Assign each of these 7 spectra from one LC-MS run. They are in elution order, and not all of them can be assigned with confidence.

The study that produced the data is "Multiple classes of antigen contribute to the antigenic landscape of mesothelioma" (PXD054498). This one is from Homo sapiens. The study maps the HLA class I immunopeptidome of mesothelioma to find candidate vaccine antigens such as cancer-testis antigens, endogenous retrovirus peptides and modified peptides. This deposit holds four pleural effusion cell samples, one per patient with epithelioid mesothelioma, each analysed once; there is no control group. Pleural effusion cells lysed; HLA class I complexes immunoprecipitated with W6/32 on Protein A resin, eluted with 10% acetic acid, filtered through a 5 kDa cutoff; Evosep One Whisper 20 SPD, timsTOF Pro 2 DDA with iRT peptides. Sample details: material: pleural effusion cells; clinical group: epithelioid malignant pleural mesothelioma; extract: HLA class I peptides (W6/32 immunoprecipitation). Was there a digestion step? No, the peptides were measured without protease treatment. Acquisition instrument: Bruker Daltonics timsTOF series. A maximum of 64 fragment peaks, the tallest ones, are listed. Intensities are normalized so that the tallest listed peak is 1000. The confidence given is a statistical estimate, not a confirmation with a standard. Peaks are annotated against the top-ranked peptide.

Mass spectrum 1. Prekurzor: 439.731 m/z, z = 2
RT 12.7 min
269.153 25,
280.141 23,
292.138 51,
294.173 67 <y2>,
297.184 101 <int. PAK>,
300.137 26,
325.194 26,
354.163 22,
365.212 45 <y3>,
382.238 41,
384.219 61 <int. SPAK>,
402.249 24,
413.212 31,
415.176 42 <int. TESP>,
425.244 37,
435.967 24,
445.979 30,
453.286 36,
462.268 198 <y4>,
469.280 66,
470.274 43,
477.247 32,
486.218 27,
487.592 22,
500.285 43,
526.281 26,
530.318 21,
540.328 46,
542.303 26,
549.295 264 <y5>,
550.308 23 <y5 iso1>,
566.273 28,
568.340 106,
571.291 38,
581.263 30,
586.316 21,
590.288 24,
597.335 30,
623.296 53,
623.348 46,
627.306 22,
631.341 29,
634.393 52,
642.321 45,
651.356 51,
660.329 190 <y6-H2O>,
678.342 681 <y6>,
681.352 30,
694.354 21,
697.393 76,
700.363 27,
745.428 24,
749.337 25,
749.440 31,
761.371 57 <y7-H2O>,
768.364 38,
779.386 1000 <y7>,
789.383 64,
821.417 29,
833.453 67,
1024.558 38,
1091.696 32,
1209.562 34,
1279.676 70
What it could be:
* VTESPAKF: 99%
Mods: none; Calculated mass: 877.4545 Da; Order not shown by the fragments: K7-F8

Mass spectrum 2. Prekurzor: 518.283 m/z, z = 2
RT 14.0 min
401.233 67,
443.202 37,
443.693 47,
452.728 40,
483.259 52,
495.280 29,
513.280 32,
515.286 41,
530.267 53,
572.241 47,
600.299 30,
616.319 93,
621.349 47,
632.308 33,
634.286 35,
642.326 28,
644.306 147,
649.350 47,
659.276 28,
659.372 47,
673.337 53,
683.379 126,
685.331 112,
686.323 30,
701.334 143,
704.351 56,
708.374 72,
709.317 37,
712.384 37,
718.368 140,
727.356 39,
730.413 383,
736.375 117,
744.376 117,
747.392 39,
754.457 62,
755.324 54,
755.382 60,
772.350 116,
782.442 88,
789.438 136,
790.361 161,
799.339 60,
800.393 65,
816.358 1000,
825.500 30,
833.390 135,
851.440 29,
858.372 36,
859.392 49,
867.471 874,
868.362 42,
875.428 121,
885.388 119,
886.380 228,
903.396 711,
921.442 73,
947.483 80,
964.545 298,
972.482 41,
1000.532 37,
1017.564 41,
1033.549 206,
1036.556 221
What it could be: unknown

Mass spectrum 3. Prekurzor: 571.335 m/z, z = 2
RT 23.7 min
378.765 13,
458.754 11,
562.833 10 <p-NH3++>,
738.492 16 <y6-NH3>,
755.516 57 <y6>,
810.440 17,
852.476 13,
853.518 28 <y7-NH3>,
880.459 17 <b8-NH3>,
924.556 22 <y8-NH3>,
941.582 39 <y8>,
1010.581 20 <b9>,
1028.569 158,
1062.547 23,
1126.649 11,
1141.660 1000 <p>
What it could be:
* AEADVRRVLL: 90%
Mods: none; Calculated mass: 1140.6615 Da; Order not shown by the fragments: A1-E2, A3-D4, V5-L9

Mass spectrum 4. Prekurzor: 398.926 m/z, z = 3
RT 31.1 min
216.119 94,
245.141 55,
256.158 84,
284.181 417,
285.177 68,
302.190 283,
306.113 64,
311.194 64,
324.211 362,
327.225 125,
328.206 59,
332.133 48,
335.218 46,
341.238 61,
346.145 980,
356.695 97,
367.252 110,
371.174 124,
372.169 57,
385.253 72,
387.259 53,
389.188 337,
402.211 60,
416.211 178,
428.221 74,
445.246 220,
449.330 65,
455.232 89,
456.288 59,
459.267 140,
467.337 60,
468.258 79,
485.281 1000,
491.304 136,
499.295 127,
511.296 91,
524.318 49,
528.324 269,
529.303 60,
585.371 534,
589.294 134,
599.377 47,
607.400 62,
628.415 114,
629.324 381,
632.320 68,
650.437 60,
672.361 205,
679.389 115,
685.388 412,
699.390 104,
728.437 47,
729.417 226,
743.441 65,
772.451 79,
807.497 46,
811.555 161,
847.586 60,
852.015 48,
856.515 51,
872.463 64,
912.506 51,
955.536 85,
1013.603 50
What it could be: no reliable match

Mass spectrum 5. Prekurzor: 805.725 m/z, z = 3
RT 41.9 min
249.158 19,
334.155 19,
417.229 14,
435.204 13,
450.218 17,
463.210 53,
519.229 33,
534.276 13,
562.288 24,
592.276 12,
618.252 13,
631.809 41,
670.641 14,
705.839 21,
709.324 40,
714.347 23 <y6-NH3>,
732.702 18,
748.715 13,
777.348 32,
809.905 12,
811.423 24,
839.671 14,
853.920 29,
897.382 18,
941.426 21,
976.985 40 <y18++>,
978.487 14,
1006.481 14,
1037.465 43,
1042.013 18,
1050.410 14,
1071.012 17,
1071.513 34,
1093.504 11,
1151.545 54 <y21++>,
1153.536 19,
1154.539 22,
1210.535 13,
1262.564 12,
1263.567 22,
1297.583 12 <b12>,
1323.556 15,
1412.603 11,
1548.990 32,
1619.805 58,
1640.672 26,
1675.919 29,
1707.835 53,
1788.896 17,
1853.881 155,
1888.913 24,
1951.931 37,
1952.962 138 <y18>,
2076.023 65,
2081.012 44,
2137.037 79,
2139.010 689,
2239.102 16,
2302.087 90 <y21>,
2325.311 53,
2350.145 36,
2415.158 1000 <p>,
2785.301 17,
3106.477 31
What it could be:
* IDFSSSSDKKSDKTGTRPEDSK: 35%

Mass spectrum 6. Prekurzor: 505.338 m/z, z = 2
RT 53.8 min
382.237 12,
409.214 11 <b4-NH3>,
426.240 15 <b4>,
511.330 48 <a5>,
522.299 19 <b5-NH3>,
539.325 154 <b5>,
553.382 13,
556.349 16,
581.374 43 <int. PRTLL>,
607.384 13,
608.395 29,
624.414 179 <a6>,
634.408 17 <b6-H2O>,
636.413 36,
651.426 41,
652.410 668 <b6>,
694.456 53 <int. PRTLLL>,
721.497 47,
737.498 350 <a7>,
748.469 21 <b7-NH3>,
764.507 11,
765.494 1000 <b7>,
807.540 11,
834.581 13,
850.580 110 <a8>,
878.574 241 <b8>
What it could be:
* APRTLLLLL: 90%
Mods: none; Calculated mass: 1008.6696 Da; Order not shown by the fragments: A1-T4

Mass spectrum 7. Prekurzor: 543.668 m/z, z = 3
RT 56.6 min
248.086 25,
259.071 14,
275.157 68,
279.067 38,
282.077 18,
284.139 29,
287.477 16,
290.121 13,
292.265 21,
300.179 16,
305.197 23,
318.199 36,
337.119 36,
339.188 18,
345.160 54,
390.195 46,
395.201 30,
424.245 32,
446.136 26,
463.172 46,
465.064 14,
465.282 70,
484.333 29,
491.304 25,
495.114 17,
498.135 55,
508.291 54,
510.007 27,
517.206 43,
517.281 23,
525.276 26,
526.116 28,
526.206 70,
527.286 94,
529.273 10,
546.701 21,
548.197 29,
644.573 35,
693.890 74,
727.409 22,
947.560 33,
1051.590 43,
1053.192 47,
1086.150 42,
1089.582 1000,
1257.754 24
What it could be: unassigned